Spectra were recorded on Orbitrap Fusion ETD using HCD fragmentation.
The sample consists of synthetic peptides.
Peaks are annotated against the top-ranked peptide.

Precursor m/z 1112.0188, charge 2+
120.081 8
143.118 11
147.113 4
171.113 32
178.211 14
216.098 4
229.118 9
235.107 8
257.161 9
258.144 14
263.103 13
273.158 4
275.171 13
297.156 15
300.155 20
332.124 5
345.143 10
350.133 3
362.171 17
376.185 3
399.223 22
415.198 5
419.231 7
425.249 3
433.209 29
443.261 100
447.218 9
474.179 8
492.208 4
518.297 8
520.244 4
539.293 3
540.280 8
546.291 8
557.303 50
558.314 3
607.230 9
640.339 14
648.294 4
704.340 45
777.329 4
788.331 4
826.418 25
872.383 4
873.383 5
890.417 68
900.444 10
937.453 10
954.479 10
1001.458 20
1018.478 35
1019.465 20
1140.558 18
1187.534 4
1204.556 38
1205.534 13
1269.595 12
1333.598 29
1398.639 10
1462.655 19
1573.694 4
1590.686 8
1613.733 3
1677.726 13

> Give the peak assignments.
120.081: imm. F | 143.118: a2 | 147.113: y1 | 171.113: b2 | 216.098: internal SQ | 229.118: internal ID | 235.107: internal FS | 257.161: y2-H2O | 258.144: y2-NH3 | 263.103: internal DF | 275.171: y2 | 297.156: internal PAQ | 300.155: internal AID | 332.124: internal DFS-H2O | 345.143: internal SQE | 350.133: internal DFS | 376.185: internal IDF | 399.223: b4 | 425.249: y4-H2O | 443.261: y4 | 447.218: internal AIDF | 474.179: internal SQEE | 492.208: internal FSQE | 518.297: a5 | 540.280: y5-NH3 | 546.291: b5 | 557.303: y5 | 558.314: y5 isotope | 640.339: y6-CH4SO | 704.340: y6 | 826.418: y7-CH4SO | 890.417: b8 | 954.479: y8-CH4SO | 1001.458: b9-H2O | 1018.478: y8 | 1019.465: b9 | 1140.558: y9-CH4SO | 1187.534: b10-H2O | 1204.556: y9 | 1205.534: b10 | 1269.595: y10-CH4SO | 1333.598: b11 | 1398.639: y11-CH4SO | 1462.655: y11 | 1590.686: y12 | 1613.733: y13-CH4SO | 1677.726: y13

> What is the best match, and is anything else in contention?
VAIDFSQEEWQWM(+15.99)NPAQK
ID confidence: near certain, 99%

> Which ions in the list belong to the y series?
y1, y2, y4, y5, y6, y8, y9, y11, y12 and y13.

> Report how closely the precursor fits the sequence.
The theoretical m/z is 1112.0124, which gives an error of +5.8 ppm.

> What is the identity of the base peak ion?
Peak m/z 443.261 -> y4: the last 4 residues (PAQK), charge 1+.